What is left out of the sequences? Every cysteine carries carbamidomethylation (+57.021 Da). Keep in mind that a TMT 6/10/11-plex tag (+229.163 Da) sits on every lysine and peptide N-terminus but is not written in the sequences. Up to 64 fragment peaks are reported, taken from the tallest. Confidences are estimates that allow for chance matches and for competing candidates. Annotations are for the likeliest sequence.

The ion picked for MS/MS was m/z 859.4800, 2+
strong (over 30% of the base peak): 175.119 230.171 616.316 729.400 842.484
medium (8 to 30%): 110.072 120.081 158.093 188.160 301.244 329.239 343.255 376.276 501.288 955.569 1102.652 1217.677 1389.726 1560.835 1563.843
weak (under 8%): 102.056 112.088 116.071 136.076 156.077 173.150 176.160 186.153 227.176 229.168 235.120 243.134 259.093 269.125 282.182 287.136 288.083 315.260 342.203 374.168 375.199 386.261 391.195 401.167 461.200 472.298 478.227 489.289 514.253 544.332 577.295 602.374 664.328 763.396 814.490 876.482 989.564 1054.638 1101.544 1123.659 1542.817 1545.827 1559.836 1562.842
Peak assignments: 175.12 (y(1)), 391.20 (y(3)), 478.23 (y(4)), 577.30 (y(5)), 664.33 (y(6)), 763.40 (y(7)), 876.48 (y(8)), 989.56 (y(9)), 1102.65 (y(10)), 1217.68 (y(11)), 1389.73 (y(13)), 329.24 (b(1)), 386.26 (b(2)), 501.29 (b(3)), 616.32 (b(4)), 729.40 (b(5)), 842.48 (b(6)), 955.57 (b(7)), 1054.64 (b(8)), 158.09 (y(1)-NH3), 287.14 (y(2)-NH3), 374.17 (y(3)-NH3), 461.20 (y(4)-NH3), 1123.66 (b(9)-H2O), 301.24 (a(1)), 814.49 (a(6)), 227.18 (int LI), 288.08 (int GDD), 342.20 (int DLI), 401.17 (int GDDL), 102.06 (imm(E)), 112.09 (imm(R-NH3)), 230.17 (cleaved tag)
Leading candidate: VGDDLILVSVSSER
Confidence: 99%
Modifications: only the fixed ones
Elemental formula: C71[13C]4H129N18[15N]O26
Precursor mass error: -0.4 ppm
Share of listed intensity explained: 71%
Bonds covered: 12 of 13
Measured neutral mass: 1716.945 Da

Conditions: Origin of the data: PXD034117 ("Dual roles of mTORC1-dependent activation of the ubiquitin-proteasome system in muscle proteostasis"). organism=Mus musculus. Recorded for this sample: material: skeletal muscle. The sample was digested using trypsin. MS/MS acquired on Q Exactive HF.